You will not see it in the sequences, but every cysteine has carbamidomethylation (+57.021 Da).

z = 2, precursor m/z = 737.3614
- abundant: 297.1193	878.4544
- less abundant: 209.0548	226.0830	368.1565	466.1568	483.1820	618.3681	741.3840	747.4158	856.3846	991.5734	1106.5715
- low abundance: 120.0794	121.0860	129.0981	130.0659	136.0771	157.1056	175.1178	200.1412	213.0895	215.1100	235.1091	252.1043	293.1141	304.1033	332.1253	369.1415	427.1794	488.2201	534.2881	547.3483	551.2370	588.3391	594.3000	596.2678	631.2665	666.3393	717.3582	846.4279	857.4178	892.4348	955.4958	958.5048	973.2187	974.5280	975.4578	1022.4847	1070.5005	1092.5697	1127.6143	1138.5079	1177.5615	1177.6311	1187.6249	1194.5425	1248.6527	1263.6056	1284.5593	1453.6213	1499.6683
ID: [Gln->pyro-Glu]-QNAADIMEAMLKR
Match confidence: 99%
Modified residues: cyclisation to pyroglutamate on the N-terminus
Formula: C61H104N18O20S2
Monoisotopic mass: 1472.7116 Da
Mass error: -2.3 ppm
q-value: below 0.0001
From protein: A-kinase anchoring protein 4 (AKAP4, A0A286ZWH7)
Residues: 423-435
Taxon: Sus scrofa
Precursor neutral mass: 1472.708 Da
Residues whose order the peaks leave open: Q1-N2, M10-K12
Ions assigned:
m/z 878.4544: y7
m/z 297.1193: b3
m/z 1106.5715: y9
m/z 747.4158: y6
m/z 483.1820: b5
m/z 209.0548: b2-NH3
m/z 368.1565: b4
m/z 466.1568: b5-NH3
m/z 618.3681: y5
m/z 226.0830: b2
m/z 175.1178: y1
m/z 332.1253: int MEA
m/z 596.2678: b6
m/z 547.3483: y4
m/z 974.5280: y8-NH3
m/z 1248.6527: y11

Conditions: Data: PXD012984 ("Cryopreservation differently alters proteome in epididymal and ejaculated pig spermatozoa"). Source species: Sus scrofa domesticus. Experimental condition: material: spermatozoa. The protease here was trypsin. The spectra were recorded on TripleTOF 5600.